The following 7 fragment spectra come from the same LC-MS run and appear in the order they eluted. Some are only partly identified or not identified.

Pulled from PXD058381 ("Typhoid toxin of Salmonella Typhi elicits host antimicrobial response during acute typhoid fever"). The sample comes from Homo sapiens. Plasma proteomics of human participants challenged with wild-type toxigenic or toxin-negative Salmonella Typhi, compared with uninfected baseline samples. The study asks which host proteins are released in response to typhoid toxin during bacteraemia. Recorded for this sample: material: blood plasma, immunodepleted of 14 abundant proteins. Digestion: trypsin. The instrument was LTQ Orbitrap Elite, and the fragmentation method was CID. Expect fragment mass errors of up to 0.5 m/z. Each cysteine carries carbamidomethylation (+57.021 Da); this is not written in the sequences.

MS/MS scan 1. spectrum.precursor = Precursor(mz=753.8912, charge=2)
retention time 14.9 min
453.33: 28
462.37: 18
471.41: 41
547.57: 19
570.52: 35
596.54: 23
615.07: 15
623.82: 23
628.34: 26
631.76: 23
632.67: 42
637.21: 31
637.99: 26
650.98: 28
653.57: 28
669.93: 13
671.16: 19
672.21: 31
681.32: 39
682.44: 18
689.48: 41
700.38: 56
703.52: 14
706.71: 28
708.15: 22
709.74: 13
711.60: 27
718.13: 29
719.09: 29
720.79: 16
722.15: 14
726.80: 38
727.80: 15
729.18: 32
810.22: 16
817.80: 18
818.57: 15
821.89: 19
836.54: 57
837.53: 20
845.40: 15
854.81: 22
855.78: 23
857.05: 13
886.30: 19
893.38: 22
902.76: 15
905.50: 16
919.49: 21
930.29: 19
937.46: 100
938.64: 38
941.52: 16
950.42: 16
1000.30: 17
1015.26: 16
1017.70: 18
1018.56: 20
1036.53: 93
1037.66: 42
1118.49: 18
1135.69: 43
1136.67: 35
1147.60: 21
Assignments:
* 937.46 = y8
* 1036.53 = y9
* 836.54 = y7
* 1135.69 = y10
* 632.67 = y11++
* 1037.66 = y9 13C
* 689.48 = y6
* 471.41 = b5
* 938.64 = y8 13C
* 570.52 = b6
* 1136.67 = y10 13C
* 453.33 = b5-H2O
* 653.57 = b7-H2O
* 919.49 = y8-H2O
* 837.53 = y7 13C
* 1018.56 = y9-H2O or b10-NH3
* 1017.70 = b10-H2O
Candidates, best first:
1) SGVKVVTFCGHTSK	almost certain
Mass error: +1.2 ppm; Intensity explained: 41%; Order taken from the database: S1-V3, C9-K14

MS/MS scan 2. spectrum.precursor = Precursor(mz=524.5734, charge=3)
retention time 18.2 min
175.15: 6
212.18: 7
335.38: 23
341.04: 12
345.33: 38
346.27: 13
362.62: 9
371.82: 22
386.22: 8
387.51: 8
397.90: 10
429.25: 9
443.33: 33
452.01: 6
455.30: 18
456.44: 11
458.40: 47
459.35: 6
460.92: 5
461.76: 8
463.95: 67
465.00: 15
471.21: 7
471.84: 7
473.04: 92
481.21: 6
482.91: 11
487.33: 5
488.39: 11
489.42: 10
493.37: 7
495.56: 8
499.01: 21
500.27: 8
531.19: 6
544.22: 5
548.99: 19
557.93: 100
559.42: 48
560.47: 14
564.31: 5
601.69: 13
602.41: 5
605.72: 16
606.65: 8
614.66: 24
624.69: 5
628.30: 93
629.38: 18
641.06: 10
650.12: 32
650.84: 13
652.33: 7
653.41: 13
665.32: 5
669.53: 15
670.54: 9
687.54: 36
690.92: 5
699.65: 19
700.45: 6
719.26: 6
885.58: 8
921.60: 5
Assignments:
* 557.93 = b9++
* 628.30 = b5
* 473.04 = y8++
* 463.95 = y8-H2O++
* 559.42 = y5
* 458.40 = y4
* 345.33 = y3
* 687.54 = y6
* 443.33 = b7++
* 650.12 = b11++
* 614.66 = b10++
* 335.38 = y6-H2O++
* 548.99 = b9-H2O++
* 699.65 = b12++
* 629.38 = b5 13C
* 669.53 = y6-H2O
* 560.47 = y5 13C
* 641.06 = b11-H2O++
* 471.21 = a4
* 459.35 = y4 13C
* 481.21 = b4-H2O
* 175.15 = y1
Candidates, best first:
1) NHSCEPCQTLAVR	almost certain
Mass error: +0.2 ppm; Intensity explained: 66%; Order taken from the database: N1-E5, P6-C7

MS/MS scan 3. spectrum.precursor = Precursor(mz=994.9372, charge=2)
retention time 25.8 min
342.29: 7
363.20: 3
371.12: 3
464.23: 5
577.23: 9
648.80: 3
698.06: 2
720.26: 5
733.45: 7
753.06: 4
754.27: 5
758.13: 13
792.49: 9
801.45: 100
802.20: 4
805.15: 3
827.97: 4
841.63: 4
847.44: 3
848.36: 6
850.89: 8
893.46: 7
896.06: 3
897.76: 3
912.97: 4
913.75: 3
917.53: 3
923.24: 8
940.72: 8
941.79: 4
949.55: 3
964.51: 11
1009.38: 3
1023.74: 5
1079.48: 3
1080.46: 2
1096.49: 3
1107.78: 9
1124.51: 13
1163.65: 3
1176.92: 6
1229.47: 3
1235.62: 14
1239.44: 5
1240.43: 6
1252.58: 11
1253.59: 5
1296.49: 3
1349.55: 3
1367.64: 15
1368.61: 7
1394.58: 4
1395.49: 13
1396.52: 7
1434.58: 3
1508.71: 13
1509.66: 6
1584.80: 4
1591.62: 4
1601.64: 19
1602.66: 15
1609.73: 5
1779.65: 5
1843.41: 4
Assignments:
* 801.45 = y14++
* 1601.64 = y14
* 1367.64 = y12
* 1602.66 = y14 13C
* 1235.62 = y11-NH3
* 1508.71 = b13-NH3
* 1124.51 = y10
* 1395.49 = b12-NH3
* 1252.58 = y11
* 964.51 = y9
* 792.49 = y14-H2O++
* 577.23 = y5
* 850.89 = y15++
* 1368.61 = y12 13C
* 733.45 = y7
* 1396.52 = b12-NH3 13C
* 893.46 = y8
* 848.36 = b7-NH3
* 1509.66 = b13-NH3 13C
* 1253.59 = y11 13C
* 1239.44 = b10-NH3
* 464.23 = y4
* 1609.73 = b14-NH3
* 720.26 = b6-NH3
* 753.06 = y13++
* 1394.58 = b12-H2O
* 1079.48 = b9-NH3
* 1296.49 = b11-NH3
* 363.20 = y3
* 847.44 = b7-H2O
* 1349.55 = y12-H2O
* 371.12 = b3-NH3
* 1096.49 = b9
* 1080.46 = b9-NH3 13C
Candidates, best first:
1) QCVPHDQCACGVLTSEK	almost certain
Mass error: +2.4 ppm; Intensity explained: 71%; Order taken from the database: Q1-C2, G11-V12, S15-K17

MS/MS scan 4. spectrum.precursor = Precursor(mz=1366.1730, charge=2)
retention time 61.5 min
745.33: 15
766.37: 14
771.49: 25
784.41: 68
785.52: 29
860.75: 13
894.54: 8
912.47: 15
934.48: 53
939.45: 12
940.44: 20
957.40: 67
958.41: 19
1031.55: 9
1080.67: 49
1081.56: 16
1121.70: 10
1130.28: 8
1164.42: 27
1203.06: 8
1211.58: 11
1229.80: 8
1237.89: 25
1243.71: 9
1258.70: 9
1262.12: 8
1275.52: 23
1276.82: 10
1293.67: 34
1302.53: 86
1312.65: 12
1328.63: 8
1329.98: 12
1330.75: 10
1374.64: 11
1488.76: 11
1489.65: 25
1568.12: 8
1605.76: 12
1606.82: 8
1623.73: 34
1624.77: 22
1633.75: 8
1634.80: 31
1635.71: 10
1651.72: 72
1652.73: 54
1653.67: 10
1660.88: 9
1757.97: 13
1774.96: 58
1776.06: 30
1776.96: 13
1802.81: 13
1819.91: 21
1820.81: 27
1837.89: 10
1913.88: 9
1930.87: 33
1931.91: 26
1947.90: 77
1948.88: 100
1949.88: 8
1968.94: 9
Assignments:
* 1948.88 = b17 13C
* 1947.90 = b17
* 1651.72 = b14
* 784.41 = y6
* 957.40 = b8
* 1774.96 = y15
* 1652.73 = b14 13C
* 1080.67 = y9
* 1930.87 = b17-NH3
* 1776.06 = y15 13C
* 785.52 = y6 13C
* 1820.81 = b16 13C
* 1931.91 = b17-NH3 13C
* 1237.89 = y21++
* 1275.52 = b11
* 1819.91 = b16
* 940.44 = b8-NH3
* 958.41 = b8 13C
* 1081.56 = y9 13C
* 912.47 = y7
* 745.33 = b6
* 766.37 = y6-H2O
* 1802.81 = b16-NH3
* 939.45 = b8-H2O
* 1211.58 = b21++
* 1374.64 = b12
* 1488.76 = b13
* 1660.88 = y14
* 1968.94 = y17-H2O
* 1243.71 = y10
* 1130.28 = b20++
* 1633.75 = b14-H2O
* 894.54 = y7-H2O
Candidates, best first:
1) CPFPSRPDNGFVNYPAKPTLYYK	almost certain
Mass error: +1.8 ppm; Intensity explained: 64%; Order taken from the database: C1-P2, F3-R6, P7-D8, G10-F11, P15-A16, P18-L20, Y22-K23

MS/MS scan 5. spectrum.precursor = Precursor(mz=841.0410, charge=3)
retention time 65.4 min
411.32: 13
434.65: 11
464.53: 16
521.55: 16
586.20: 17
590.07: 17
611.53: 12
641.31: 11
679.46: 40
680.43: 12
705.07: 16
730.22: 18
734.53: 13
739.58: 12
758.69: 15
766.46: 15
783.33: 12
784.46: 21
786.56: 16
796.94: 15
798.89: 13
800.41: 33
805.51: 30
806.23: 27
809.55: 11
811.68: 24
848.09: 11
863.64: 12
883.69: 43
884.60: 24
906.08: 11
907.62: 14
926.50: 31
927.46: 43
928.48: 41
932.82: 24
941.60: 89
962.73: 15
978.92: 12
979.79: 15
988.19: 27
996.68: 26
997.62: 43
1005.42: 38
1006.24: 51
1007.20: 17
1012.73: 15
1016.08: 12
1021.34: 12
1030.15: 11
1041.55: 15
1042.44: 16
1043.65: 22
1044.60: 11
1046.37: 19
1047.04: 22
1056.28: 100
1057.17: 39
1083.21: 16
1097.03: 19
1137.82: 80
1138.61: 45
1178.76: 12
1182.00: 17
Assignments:
* 1056.28 = y18++
* 1137.82 = y19++
* 883.69 = y15++
* 679.46 = y5
* 1005.42 = y17++
* 590.07 = y10++
* 907.62 = y7
* 411.32 = b3
* 680.43 = y5 13C
* 1178.76 = y10
* 641.31 = b5
* 848.09 = y14++
Candidates, best first:
1) CSYTEDAQCIDGTIEVPKCFK	highly likely
Mass error: +1.6 ppm; Intensity explained: 26%; Order taken from the database: C1-S2, Q8-D11, G12-I14, E15-V16, P17-K21

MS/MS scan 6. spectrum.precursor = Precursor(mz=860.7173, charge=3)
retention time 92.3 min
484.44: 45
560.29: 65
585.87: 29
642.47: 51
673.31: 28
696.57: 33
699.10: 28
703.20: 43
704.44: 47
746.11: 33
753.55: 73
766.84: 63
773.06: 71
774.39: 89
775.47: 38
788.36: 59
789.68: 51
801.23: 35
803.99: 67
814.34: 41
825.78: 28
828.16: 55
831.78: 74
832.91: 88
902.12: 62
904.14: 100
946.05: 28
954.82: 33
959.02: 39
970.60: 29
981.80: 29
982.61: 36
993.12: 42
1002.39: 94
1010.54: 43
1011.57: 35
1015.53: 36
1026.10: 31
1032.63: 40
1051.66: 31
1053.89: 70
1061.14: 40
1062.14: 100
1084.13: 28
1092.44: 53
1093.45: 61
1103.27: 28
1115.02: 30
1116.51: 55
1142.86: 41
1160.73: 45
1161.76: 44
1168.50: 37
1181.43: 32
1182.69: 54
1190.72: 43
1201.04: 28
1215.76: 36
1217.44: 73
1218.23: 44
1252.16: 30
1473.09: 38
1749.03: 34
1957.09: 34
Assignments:
* 904.14 = b16++
* 774.39 = y6
* 1217.44 = b21++
* 560.29 = y4
* 1116.51 = y9
* 1092.44 = b19++
* 1190.72 = y20++
* 775.47 = y6 13C
* 1215.76 = y10
* 954.82 = b17++
* 673.31 = y5
Candidates, best first:
1) SLPGESEEM(ox)MEEVDQVTLYSYK	about even
2) SLPGESEEMM(ox)EEVDQVTLYSYK	less likely
The fragments leave the site open.

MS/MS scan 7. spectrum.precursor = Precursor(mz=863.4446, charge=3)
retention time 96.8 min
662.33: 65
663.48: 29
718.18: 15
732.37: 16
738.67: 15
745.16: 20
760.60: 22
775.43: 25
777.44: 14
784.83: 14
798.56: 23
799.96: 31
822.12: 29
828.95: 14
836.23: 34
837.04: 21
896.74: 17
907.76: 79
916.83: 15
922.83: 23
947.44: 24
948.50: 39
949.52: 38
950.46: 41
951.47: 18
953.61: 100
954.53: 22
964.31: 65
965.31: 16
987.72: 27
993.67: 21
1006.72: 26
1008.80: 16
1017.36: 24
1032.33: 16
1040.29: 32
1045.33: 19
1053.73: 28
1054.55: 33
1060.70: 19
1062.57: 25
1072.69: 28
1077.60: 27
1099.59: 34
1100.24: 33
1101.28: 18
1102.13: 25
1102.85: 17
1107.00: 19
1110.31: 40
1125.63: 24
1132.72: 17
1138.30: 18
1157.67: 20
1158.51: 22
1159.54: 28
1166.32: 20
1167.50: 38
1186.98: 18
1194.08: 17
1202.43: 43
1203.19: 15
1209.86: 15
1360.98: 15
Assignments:
* 907.76 = b17++
* 964.31 = b18++
* 662.33 = y6
* 1202.43 = y22++
* 1099.59 = b21++
* 1040.29 = b20-H2O++
* 663.48 = y6 13C
* 1102.13 = y20++
* 775.43 = y7
* 798.56 = b15++
* 993.67 = y9
* 1045.33 = y19++
Candidates, best first:
1) NAAENGAIQNLIKEEAFLGITDEK	highly likely
Mass error: -0.4 ppm; Intensity explained: 27%; Order taken from the database: N1-A2, A3-E4, G6-E15, A16-F17, G19-T21, D22-K24